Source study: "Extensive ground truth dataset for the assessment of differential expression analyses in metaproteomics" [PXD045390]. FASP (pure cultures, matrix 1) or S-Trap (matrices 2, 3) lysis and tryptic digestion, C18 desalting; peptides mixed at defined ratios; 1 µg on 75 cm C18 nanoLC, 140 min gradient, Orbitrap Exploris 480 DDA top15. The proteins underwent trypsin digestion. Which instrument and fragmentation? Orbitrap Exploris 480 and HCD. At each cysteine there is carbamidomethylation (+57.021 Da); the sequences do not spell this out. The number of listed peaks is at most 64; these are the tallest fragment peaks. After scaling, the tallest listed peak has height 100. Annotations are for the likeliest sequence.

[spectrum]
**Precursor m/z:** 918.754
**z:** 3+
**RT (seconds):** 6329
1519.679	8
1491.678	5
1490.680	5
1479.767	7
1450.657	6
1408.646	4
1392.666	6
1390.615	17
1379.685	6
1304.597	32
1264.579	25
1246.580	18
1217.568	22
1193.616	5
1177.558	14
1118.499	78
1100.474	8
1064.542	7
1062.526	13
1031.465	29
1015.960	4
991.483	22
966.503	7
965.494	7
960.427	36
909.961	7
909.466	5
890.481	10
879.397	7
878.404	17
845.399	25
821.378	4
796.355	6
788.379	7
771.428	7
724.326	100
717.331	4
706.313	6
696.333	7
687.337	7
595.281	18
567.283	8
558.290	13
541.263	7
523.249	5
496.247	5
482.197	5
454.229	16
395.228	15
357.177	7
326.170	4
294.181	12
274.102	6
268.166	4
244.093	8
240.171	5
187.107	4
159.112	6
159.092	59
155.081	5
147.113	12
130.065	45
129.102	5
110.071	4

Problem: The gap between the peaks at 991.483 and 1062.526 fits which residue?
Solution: The spacing of 71.043 matches alanine (A), whose residue mass is 71.037.

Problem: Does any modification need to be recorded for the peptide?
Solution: No.

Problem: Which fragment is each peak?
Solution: y1 147.113, y2 294.181, y3 395.228, y4 558.290, y5 687.337, y6 788.379, y7 845.399, y8 960.427, y9 1031.465, y10 1118.499, y11 1217.568, y12 1304.597, y13 1490.680, y19^2+ 1015.960, b5 482.197, b6 595.281, b7 724.326, b8 821.378, b9 878.404, b10 991.483, b10^2+ 496.247, b11 1062.526, b12 1177.558, b13 1264.579, b14 1450.657, y1-H2O 129.102, y4-NH3 541.263, y10-H2O 1100.474, b7-H2O 706.313, b13-H2O 1246.580, b15-H2O 1519.679, a7 696.333, internal-PG 155.081, internal-SV-CO 159.112, internal-SV 187.107, internal-ADG 244.093, internal-PGL 268.166, internal-ADS 274.102, internal-GLAD 357.177, internal-PGLAD 454.229, immonium H 110.071, immonium W 159.092, y13 M+1 1491.678

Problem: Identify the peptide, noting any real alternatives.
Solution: HGGTEIEPGLADSWSVSADGTEYTFK (99%)